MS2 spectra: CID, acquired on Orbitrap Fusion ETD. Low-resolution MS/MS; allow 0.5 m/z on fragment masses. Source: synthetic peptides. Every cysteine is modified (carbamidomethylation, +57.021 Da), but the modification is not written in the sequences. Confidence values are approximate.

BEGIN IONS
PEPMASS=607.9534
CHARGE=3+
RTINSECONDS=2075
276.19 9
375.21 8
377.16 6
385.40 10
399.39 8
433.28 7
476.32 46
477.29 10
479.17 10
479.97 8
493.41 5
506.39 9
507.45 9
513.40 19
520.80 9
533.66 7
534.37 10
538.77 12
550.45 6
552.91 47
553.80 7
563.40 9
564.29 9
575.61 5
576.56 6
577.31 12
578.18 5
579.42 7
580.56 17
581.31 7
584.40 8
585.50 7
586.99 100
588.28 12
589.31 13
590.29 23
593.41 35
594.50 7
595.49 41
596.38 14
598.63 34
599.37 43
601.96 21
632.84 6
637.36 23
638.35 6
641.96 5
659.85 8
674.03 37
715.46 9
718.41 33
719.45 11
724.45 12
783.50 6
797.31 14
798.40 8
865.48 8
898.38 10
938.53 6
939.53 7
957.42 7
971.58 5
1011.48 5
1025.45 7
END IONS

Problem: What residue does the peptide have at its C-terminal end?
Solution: Arginine, R.

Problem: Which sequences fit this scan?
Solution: YGRFLCCM(ox)LETVTR (prob. 99%)

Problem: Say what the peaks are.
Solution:
276.19	y2+
375.21	y3+
377.16	b3+
399.39	b6++
433.28	y7++
476.32	y4+
477.29	y4+ isotope
479.17	b7++
513.40	y8++
552.91	b8++
584.40	y9-H2O++
588.28	y5-NH3+
593.41	y9++
601.96	prec-H2O+++
637.36	b5+
638.35	b5+ isotope
674.03	b10++
718.41	y6+
719.45	y6+ isotope
724.45	b11++
797.31	b6+
798.40	b6+ isotope
865.48	y7+
957.42	b7+
1025.45	y8+

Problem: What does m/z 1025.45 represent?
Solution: For m/z 1025.45, the assignment is y8+: the last 8 residues (CMLETVTR), charge 1+.

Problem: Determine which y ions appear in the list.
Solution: y2, y3, y4, y6, y7, y8 and y9.

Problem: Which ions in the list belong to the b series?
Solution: b3, b5, b6, b7, b8, b10 and b11.